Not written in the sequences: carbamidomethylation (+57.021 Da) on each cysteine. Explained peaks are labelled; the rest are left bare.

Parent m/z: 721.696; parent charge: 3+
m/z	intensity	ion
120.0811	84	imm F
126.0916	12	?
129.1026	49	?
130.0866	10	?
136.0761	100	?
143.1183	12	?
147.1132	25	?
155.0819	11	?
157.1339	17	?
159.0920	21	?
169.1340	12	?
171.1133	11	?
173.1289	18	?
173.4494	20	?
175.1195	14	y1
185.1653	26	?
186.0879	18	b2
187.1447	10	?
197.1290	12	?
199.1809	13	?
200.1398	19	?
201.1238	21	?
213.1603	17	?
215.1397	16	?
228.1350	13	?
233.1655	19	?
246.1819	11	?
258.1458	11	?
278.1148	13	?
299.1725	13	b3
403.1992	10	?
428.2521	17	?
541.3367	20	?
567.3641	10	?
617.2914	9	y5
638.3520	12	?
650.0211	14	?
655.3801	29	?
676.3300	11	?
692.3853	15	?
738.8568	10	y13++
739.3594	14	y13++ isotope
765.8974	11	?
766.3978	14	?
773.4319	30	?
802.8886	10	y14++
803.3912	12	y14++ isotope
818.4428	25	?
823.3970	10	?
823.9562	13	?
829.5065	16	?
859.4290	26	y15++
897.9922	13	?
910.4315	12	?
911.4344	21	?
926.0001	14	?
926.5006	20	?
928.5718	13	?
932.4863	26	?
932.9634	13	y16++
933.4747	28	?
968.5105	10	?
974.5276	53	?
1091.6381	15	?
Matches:
#1 ANLFLQAMIDTAKEPEESR, probability 0.90
Observed mass: 2162.066 Da

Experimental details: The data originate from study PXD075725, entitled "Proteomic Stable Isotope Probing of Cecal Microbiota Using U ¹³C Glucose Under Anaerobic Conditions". The sample: organism: mouse cecal microbiota; treatment: 100% U-13C glucose labelling; medium: deoxygenated M9 medium with 0.3 g/L sodium thioglycolate; setting: anaerobic incubation. The digesting enzyme was trypsin. The fragmentation method was HCD, and the measurements were made on Orbitrap Fusion Lumos.